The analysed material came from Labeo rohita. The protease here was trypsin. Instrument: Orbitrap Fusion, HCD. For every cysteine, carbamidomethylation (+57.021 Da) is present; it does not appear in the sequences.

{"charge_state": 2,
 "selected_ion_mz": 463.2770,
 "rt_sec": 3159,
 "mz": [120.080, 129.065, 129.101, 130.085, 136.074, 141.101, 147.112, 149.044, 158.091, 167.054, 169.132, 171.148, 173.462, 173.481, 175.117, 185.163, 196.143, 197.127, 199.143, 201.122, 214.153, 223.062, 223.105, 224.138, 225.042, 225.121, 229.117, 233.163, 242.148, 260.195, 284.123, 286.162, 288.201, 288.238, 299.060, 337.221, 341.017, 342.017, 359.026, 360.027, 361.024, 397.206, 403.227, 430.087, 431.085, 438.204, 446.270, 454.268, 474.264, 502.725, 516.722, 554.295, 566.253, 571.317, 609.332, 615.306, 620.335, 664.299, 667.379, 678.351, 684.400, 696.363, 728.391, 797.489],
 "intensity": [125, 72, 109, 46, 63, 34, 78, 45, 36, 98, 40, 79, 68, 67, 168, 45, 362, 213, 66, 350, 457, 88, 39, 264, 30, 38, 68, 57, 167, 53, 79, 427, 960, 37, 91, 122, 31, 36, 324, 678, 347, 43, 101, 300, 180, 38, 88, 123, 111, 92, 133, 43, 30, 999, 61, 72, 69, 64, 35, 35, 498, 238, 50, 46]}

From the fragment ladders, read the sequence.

With a charge of 2+, the precursor at m/z 463.2770 amounts to 924.539 Da as a neutral molecule.

In the y series, reading runs from the C-terminus and begins at water plus a proton (19.018):
y1 175.117: +156.099 = R
y2 288.201: +113.084 = L/I
y3 403.227: +115.026 = D
y4 474.264: +71.037 = A
y5 571.317: +97.053 = P
y6 684.400: +113.083 = L/I
y7 797.489: +113.089 = L/I
What remains between the final y ion and the whole peptide (MH+)? 128.06 = Q

Spectrum assigned to QILPADLR (calc. 924.539 Da). Note that the steps do not separate L from I.

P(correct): 0.99
Matched peaks: y1 175.117; y2 288.201; y3 403.227; y4 474.264; y5 571.317; y5++ 286.162; y6 684.400; y7 797.489; b2 242.148; y1-NH3 158.091; y5-NH3 554.295; y6-NH3 667.379; b2-H2O 224.138; b2-NH3 225.121; b3-H2O 337.221; b6-H2O 620.335; a2 214.153; p-H2O++ 454.268; internal DL-CO 201.122; internal DL 229.117; internal PAD 284.123; internal LPAD 397.206